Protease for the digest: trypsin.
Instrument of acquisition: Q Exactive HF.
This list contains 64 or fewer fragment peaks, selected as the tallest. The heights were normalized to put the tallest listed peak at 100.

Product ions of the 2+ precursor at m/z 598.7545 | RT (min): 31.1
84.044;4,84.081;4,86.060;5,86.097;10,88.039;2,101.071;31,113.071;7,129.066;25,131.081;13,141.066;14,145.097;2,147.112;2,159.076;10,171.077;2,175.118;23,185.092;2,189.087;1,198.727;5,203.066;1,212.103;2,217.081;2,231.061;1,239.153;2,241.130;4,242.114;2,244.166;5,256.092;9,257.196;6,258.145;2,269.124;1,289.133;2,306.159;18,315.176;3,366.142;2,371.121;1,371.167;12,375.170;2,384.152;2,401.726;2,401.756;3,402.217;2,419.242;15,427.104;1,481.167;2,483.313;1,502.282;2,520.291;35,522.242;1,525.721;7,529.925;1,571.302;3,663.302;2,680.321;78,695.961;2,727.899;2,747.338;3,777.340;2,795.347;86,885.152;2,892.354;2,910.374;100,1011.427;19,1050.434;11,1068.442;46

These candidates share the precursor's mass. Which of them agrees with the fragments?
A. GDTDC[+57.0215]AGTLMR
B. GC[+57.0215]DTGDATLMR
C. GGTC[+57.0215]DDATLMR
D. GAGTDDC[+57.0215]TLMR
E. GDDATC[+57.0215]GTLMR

D, peptide GAGTDDC[+57.0215]TLMR. Tally of matched b and y ions: 4 for A, 4 for B, 4 for C, 10 for D and 4 for E.

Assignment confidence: firm, 99%
Matched peaks: 86.097 = imm L/I, 88.039 = imm D, 101.071 = a2, 129.066 = b2, 131.081 = internal-GT-28, 141.066 = internal-GT-18, 159.076 = internal-GT, 175.118 = y1, 189.087 = internal-TD-28, 203.066 = internal-DD-28, 217.081 = internal-TD, 231.061 = internal-DD, 269.124 = b4-18, 289.133 = y2-17, 306.159 = y2, 375.170 = internal-C[+57.0215]TL, 384.152 = b5-18, 402.217 = y3-17, 419.242 = y3, 502.282 = y4-18, 520.291 = y4, 525.721 = y9-18(2+), 680.321 = y5, 777.340 = y6-18, 795.347 = y6, 910.374 = y7, 1011.427 = y8, 1050.434 = y9-18, 1068.442 = y9